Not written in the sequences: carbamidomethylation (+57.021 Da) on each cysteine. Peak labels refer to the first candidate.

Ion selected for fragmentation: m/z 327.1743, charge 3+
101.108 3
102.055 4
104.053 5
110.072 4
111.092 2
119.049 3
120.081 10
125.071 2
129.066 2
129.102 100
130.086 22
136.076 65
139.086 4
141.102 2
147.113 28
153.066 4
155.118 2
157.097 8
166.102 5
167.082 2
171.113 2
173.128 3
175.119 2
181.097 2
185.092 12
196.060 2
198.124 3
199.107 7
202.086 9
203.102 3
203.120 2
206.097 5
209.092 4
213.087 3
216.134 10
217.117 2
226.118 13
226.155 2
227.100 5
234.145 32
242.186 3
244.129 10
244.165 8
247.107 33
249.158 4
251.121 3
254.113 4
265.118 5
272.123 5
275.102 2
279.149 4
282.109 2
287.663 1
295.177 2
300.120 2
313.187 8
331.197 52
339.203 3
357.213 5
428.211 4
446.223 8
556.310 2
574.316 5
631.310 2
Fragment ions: y1 (147.113) | y2 (234.145) | y3 (331.197) | y3++ (166.102) | y4 (446.223) | y5 (574.316) | y5++ (287.663) | y1-H2O (129.102) | y1-NH3 (130.086) | y2-H2O (216.134) | y2-NH3 (217.117) | y3-H2O (313.187) | y3-H2O++ (157.097) | y4-H2O (428.211) | y5-H2O (556.310) | y5-NH3++ (279.149) | b2-H2O (275.102) | b5-H2O (631.310) | a1 (102.055) | a2 (265.118) | internal-PS-H2O (167.082) | internal-PS (185.092) | internal-DP (213.087) | internal-IK (242.186) | internal-KD (244.129) | internal-DPS-H2O (282.109) | internal-DPS (300.120) | internal-IKD (357.213) | immonium K (101.108) | immonium Y (136.076)
Peptide call: EYIKDPSK (99%)
PTMs: none | Elemental formula: C44H70N10O15 | Explained intensity: 72% | Bonds covered: 5 of 7 | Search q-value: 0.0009 | Protein: Large ribosomal subunit protein uL10 (RpLP0, P19889) | Position in protein: 267-274 | Measured neutral mass: 978.501 Da | Residues the ladder does not order: E1-I3

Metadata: Organism of origin: Drosophila melanogaster. Conditions of this sample: extract: affinity pull-down. The digestion used trypsin. The instrument in this experiment was Q Exactive; ions were fragmented by HCD.